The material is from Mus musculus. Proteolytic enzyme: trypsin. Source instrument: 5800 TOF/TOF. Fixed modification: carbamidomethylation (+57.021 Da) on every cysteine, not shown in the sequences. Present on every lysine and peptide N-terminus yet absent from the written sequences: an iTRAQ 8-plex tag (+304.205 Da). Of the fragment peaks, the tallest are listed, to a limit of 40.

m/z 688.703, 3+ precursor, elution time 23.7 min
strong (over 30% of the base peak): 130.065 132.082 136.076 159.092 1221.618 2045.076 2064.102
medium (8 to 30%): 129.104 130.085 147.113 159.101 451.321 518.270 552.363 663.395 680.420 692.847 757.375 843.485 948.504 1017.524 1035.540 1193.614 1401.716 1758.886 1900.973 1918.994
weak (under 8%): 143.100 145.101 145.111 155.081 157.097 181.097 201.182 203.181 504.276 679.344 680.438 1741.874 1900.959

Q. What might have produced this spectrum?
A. SRAEAESWYQTK
Estimated probability: 0.99

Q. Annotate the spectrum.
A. 451.321 y1, 552.363 y2, 680.420 y3, 843.485 y4, 948.504 b6, 1035.540 b7, 518.270 b7 2+, 1221.618 b8, 692.847 b9 2+, 663.395 y3-NH3, 1017.524 b7-H2O, 1193.614 a8, 2064.102 p, 136.076 imm. Y, 159.092 imm. W

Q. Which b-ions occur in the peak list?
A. b6, b7, b8 and b9.

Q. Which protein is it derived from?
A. Keratin, type II cytoskeletal 75 (Krt75, Q8BGZ7), residues 335 to 346; number of other genes with the same peptide: 6.

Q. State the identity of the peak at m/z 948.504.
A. Ion: b6. m/z: 948.504. Corresponds to the first 6 residues (SRAEAE), charge 1+.